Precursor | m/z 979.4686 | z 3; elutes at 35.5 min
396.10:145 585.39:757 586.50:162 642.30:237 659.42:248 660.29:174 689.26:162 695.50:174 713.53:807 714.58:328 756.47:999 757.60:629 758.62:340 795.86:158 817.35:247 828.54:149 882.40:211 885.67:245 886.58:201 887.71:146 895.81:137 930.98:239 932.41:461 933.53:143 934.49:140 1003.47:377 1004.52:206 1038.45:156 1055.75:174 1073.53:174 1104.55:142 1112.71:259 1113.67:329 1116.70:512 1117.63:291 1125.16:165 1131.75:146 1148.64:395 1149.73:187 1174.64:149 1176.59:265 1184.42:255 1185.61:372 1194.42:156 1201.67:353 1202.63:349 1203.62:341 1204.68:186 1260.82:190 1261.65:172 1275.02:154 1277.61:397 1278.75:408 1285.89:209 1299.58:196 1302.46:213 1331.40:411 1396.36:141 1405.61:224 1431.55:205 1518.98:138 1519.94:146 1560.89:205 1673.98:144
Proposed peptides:
  YIC[+57.0215]DHQDALSSKLKEC[+57.0215]C[+57.0215]DKPVLEK	99%
Modified residues: carbamidomethylation on C3, carbamidomethylation on C16 and carbamidomethylation on C17; Monoisotopic mass: 2935.3878 Da; Mass error: -1.3 ppm; Intensity explained: 43%; Cleavages seen: 15 of 23
Fragment ions:
585.39: y5
713.53: y6
828.54: y7
1148.64: y9
1277.61: y10
1405.61: y11
1518.98: y12
795.86: y20^3
689.26: b5
817.35: b6
932.41: b7
1003.47: b8
1112.71: b18^2
1176.59: b19^2
1275.02: b21^2
1331.40: b22^2
930.98: b23^3
695.50: y6-H2O
1185.61: b10-H2O
586.50: y5 M+1
714.58: y6 M+1
933.53: b7 M+1
1004.52: b8 M+1
1149.73: y9 M+1
1519.94: y12 M+1

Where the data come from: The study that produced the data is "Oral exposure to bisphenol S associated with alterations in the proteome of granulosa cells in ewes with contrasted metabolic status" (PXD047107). The sample originates from Ovis aries. Conditions of this sample: strain: Ile-de-France; material: granulosa cells from preovulatory follicles; fraction: gel band 1. The protease here was trypsin. Which instrument? LTQ Orbitrap Velos. MS2 resolution: low (0.5 m/z tolerance).